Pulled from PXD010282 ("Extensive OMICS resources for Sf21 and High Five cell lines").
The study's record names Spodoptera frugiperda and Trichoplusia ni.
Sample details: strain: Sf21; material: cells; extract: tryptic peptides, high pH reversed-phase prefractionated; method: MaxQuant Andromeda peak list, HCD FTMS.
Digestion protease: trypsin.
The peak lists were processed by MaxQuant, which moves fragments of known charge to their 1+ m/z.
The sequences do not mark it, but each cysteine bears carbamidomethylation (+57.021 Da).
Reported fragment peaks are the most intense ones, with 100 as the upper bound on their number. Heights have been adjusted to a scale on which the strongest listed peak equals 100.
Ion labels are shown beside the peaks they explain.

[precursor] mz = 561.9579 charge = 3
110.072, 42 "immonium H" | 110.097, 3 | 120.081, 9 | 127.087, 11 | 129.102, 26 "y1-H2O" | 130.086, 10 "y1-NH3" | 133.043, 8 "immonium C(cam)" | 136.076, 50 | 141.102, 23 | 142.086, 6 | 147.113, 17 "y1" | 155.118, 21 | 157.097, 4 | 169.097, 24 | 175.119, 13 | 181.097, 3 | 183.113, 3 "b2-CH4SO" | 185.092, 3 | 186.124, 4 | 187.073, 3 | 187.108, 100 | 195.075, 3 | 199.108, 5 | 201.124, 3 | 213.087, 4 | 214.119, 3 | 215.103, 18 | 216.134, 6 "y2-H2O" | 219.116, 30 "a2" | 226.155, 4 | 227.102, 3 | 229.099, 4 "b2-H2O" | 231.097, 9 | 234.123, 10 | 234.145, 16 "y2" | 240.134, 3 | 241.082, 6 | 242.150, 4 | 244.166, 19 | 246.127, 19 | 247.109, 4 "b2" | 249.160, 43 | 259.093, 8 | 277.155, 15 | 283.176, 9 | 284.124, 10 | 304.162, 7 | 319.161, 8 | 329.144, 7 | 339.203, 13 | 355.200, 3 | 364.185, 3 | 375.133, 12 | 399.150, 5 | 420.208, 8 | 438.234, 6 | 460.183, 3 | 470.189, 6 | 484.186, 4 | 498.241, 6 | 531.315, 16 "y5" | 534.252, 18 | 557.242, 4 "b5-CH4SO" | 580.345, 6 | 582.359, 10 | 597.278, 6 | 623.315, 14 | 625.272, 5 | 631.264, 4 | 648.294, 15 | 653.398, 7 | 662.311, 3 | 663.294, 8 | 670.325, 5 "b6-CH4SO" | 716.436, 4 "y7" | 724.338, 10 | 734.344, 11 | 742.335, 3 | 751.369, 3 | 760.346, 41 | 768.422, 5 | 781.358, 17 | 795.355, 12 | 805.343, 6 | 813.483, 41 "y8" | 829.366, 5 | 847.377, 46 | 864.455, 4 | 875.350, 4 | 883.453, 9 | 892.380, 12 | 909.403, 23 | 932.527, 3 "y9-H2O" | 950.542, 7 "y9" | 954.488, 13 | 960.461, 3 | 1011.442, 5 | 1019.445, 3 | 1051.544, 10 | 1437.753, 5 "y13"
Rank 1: M[+15.9949]VCDVLHPGKPTVSK
Reliability: 0.80
Observed mass: 1682.852 Da